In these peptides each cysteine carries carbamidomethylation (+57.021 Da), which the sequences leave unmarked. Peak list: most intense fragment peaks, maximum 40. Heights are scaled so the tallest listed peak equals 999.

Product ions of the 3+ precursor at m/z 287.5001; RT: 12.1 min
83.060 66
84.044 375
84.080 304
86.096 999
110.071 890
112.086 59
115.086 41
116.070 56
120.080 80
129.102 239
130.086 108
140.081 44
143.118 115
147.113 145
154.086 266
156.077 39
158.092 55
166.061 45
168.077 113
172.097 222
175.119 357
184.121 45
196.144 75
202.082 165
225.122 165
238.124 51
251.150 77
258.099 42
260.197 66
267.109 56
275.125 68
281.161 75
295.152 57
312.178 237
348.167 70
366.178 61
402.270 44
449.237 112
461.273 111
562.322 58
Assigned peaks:
84.044  imm Q-NH3
86.096  imm L/I
110.071  imm H
112.086  imm R-NH3
158.092  a2
168.077  b2-H2O
175.119  y1
225.122  y3++
251.150  internal-LH
275.125  internal-HH
281.161  b3-H2O
295.152  y2-NH3
312.178  y2
449.237  y3
562.322  y4
Best hit: QGLLHHR
Conf.: high
Chemical formula: C37H61N15O9
Theoretical neutral mass: 859.4777 Da
Explained intensity: 59%
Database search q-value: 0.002
Taxon: Toxoplasma gondii

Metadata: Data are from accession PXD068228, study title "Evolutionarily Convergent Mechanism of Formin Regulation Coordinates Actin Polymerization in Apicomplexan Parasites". The material is from Toxoplasma gondii ME49. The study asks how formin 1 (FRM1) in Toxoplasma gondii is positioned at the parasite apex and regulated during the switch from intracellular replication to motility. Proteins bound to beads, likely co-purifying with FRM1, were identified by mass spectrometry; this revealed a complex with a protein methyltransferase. Experimental condition: strain: ME49; extract: in-gel tryptic digest. Proteins were proteolysed with trypsin. Spectra from Orbitrap Eclipse.